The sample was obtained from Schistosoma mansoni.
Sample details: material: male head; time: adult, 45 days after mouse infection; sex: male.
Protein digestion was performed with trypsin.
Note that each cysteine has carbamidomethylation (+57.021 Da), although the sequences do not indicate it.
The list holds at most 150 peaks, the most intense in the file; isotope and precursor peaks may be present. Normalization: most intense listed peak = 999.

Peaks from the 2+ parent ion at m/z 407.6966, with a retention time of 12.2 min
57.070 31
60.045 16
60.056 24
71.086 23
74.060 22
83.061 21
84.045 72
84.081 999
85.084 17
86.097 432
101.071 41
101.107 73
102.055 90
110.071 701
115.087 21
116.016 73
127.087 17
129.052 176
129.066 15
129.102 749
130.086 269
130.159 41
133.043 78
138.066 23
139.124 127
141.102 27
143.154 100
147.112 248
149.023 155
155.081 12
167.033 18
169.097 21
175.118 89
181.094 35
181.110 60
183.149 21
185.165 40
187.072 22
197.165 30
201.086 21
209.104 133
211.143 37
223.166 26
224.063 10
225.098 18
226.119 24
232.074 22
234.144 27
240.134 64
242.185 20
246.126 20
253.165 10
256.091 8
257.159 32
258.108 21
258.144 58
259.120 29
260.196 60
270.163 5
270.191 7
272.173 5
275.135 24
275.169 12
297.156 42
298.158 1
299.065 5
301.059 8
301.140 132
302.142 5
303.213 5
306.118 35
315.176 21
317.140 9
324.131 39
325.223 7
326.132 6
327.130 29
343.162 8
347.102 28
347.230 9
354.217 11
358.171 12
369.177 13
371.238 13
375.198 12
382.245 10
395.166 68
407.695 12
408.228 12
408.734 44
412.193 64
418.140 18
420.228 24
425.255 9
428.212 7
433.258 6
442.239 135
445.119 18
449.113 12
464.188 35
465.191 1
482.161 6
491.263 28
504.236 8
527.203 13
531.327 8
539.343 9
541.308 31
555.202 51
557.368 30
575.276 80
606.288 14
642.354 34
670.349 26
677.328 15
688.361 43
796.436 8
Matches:
1) HADACLK (high)
Formula: C33H55N11O11S | Mass error: -2.1 ppm | Intensity explained: 60% | Bonds covered: 6 of 6 | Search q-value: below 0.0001 | Organism: Schistosoma mansoni | Neutral mass: 813.379 Da
Peak labels:
immonium K-NH3: 84.081
y1-H2O: 129.102
immonium H: 110.071
immonium L/I: 86.097
y1-NH3: 130.086
y1: 147.112
b2: 209.104
immonium C(cam): 133.043
immonium K: 101.107
b4: 395.166
y2: 260.196
a2: 181.110
b5: 555.202
b3: 324.131
b3-H2O: 306.118
internal DAC: 347.102
y4: 491.263
y3: 420.228
internal ADA: 258.108
y2-H2O: 242.185
internal ADAC: 418.140
immonium K-NH3 isotope: 85.084
y6: 677.328
y5: 606.288
a5: 527.203
precursor^2: 407.695